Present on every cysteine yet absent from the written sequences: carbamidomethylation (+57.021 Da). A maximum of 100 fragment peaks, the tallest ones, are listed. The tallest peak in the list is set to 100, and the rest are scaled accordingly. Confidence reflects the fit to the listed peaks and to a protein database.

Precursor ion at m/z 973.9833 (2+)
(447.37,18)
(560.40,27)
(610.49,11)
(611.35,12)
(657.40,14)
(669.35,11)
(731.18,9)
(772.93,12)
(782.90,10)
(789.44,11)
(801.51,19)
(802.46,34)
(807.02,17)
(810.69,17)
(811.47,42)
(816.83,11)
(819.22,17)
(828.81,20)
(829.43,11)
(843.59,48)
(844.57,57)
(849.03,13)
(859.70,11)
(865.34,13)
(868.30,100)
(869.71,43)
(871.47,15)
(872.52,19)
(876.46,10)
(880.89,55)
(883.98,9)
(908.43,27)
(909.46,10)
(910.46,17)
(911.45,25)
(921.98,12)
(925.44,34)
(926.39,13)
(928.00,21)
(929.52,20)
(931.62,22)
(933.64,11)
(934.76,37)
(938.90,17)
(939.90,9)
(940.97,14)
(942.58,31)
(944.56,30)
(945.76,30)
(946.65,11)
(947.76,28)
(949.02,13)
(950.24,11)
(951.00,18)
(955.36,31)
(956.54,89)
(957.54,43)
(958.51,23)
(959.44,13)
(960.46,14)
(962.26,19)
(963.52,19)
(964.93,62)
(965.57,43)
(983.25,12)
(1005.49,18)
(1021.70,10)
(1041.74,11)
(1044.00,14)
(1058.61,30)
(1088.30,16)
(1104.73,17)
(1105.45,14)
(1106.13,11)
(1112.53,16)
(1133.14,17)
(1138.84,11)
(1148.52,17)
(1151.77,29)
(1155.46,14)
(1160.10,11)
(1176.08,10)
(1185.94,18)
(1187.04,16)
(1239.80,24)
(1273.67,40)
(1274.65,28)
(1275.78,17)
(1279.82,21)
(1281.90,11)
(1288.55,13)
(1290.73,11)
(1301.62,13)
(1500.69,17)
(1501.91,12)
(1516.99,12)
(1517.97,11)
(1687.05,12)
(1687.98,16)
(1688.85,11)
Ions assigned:
* 447.37 = y4
* 560.40 = y5 +I
* 843.59 = y7 +PW
* 1058.61 = y9 +SK
* 1273.67 = y11 +SQ
* 1516.99 = y13 +GW
* 802.46 = y14++ +S
* 1104.73 = b10
* 1500.69 = b13 +PWI
* 1687.05 = b15 +GE
* 871.47 = b8-H2O
* 872.52 = b8-NH3
* 964.93 = p-H2O++
* 1274.65 = y11 isotope
* 1517.97 = y13 isotope
Best match: ETLSGWSQSKPWIGENK - very high, 99%
Mods: none
Elemental formula: C87H131N23O28
Calculated monoisotopic mass: 1945.9534 Da
Error: -0.7 ppm
Share of listed intensity explained: 18%
Bonds covered: 8 of 16
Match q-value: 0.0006
Protein's organism: Ceratopteris richardii

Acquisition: Sample species: Ceratopteris richardii. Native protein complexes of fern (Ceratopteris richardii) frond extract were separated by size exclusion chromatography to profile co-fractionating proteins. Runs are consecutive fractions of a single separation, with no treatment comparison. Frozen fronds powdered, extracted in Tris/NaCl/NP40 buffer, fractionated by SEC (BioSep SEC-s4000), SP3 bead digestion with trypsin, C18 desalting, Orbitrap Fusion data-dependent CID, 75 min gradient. Sample conditions: run type: fraction series; material: frond extract; extract: native extract, size exclusion chromatography. Enzyme used for proteolysis: trypsin. Mass spectrometer: Orbitrap Fusion. Fragment m/z values are accurate only to about 0.5.